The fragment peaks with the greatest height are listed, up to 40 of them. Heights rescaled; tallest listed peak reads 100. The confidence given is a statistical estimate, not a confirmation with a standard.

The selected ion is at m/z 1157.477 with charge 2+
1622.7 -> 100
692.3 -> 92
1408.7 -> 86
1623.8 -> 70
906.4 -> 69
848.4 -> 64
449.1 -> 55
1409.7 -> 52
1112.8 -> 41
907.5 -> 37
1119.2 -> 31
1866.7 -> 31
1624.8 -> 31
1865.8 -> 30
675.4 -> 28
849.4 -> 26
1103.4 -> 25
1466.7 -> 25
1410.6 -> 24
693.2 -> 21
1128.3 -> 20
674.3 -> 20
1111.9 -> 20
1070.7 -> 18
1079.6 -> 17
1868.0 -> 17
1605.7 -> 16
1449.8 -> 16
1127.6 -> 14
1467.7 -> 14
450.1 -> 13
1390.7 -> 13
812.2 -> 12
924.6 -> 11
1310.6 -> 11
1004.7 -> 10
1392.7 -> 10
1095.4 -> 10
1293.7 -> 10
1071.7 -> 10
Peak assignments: y3 449.1; y5 692.3; y7 906.4; y10 1310.6; y11 1466.7; b5 848.4; b8 1293.7; b9 1408.7; b11 1622.7; b11++ 812.2; b13 1865.8; b15++ 1070.7; y5-H2O 674.3; b9-H2O 1390.7; b11-NH3 1605.7; b13-H2O++ 924.6; y3 isotope 450.1; y5 isotope 693.2; b5 isotope 849.4; y7 isotope 907.5; b9 isotope 1409.7; y11 isotope 1467.7; b11 isotope 1623.8; b13 isotope 1866.7
Candidate sequences:
1. (tmt)-C(cam)TNQDREC(cam)DVDQDC(cam)NR	90%
Mods: a TMT 6/10/11-plex tag on the N-terminus, carbamidomethylation on C1, carbamidomethylation on C8 and carbamidomethylation on C14
Chemical formula: C83[13C]4H141N30[15N]O37S3
Theoretical neutral mass: 2312.9371 Da
Matched intensity: 73%
Organism: Pelagomonas calceolata
Observed mass: 2312.939 Da

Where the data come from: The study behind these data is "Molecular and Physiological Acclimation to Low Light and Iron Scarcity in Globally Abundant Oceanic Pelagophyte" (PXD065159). Organism(s): Pelagomonas calceolata. Cell pellets lysed, proteins reduced, alkylated, trypsin digested, C18 desalted, TMT10plex labelled with pooled reference channels, five sets fractionated by high-pH C18 and analysed on an LTQ Orbitrap Velos. Enzyme used for proteolysis: trypsin. Data were collected with CID fragmentation on LTQ Orbitrap Velos. Fragment masses are of low resolution, good to about 0.5 m/z.